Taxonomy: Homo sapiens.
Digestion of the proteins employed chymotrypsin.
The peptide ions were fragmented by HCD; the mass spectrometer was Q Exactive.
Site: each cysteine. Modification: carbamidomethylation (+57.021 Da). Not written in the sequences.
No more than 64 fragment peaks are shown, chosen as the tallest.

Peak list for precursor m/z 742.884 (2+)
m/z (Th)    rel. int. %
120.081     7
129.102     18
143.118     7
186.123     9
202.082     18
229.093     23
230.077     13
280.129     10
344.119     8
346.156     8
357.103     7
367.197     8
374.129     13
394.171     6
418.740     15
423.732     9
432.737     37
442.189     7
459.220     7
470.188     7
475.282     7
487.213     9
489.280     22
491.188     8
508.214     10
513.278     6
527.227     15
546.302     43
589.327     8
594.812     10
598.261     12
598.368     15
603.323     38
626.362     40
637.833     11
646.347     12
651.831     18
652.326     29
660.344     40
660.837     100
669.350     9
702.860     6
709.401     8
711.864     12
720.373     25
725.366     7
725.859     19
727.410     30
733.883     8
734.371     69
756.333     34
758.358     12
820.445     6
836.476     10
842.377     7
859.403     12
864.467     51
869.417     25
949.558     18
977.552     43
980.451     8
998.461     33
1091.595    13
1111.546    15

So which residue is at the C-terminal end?
Phenylalanine [F].

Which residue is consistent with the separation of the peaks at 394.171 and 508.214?
A difference of 114.043 is observed; it matches asparagine (N), residue mass 114.043.

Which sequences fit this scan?
- AVDRAITHLNNNF	99%

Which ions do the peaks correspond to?
120.081 is imm. F; 143.118 is a(2)+; 229.093 is int NN; 280.129 is y(2)+; 394.171 is y(3)+; 423.732 is b(8)-H2O++; 432.737 is b(8)++; 489.280 is b(9)++; 491.188 is y(4)-NH3+; 508.214 is y(4)+; 513.278 is b(5)+; 546.302 is b(10)++; 594.812 is b(11)-NH3++; 598.368 is a(6)+; 603.323 is b(11)++; 626.362 is b(6)+; 651.831 is b(12)-NH3++; 660.344 is b(12)++; 709.401 is b(7)-H2O+; 727.410 is b(7)+; 733.883 is precursor-H2O++; 734.371 is precursor-NH3++; 758.358 is y(6)+; 836.476 is a(8)+; 842.377 is y(7)-NH3+; 859.403 is y(7)+; 864.467 is b(8)+; 949.558 is a(9)+; 977.552 is b(9)+; 1091.595 is b(10)+

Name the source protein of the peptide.
Heterogeneous nuclear ribonucleoprotein L (HNRNPL, P14866), residues 431 to 443.